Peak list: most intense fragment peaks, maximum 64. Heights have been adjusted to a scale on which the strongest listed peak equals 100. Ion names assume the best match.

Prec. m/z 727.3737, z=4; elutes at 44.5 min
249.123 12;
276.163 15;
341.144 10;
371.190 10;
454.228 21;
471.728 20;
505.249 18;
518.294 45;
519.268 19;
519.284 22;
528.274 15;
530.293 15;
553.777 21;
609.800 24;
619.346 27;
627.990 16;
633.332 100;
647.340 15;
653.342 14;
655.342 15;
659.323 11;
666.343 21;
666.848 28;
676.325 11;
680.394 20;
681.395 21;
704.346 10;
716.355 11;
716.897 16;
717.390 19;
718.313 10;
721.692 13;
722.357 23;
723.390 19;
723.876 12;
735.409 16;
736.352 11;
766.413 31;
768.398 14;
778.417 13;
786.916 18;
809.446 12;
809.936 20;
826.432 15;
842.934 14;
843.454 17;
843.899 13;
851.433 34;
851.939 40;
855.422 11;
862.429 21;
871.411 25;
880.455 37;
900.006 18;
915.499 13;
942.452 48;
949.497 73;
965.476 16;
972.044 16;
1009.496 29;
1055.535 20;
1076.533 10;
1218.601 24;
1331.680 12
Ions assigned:
int(TF)	249.123
int(NEP)	341.144
int(EQL)	371.190
int(PVEQ)	454.228
y(8)^2	471.728
b(8)^2	505.249
b(4)	518.294
y(9)-H2O^2	519.268
y(9)^2	528.274
b(9)^2	553.777
y(10)^2	609.800
b(5)	619.346
y(16)^3	633.332
y(5)	655.342
b(11)-NH3^2	659.323
y(11)^2	666.343
y(11)^2 iso1	666.848
int(PVEQLL)	680.394
b(6)	766.413
y(13)^2	786.916
y(14)-NH3^2	842.934
y(14)^2	851.433
y(14)^2 iso1	851.939
y(7)	871.411
b(7)	880.455
y(8)	942.452
y(16)^2	949.497
b(8)	1009.496
y(9)	1055.535
y(10)	1218.601
y(11)	1331.680
Sequence: FKEITFNEPVEQLLYLASEHIEEK 99%
Modified residues: none; Calculated monoisotopic mass: 2905.4749 Da; Error: -3.2 ppm; Bond coverage: 14 of 23; Neutral mass: 2905.466 Da

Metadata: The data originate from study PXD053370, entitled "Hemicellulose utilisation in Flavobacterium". Species: Flavobacterium sp. F52. Cultures harvested at mid-late growth, lysed by boiling in LDS buffer, single SDS-PAGE gel band excised, reduced/alkylated, trypsin digested; nanoLC-ESI-MS/MS on Orbitrap Fusion, 60 min gradient, 25 cm column; MaxQuant LFQ. Sample details: strain: DSM2064 (UW101); material: whole cells; medium: minimal A medium with glucose. Enzyme used for proteolysis: trypsin. Instrument | Orbitrap Fusion.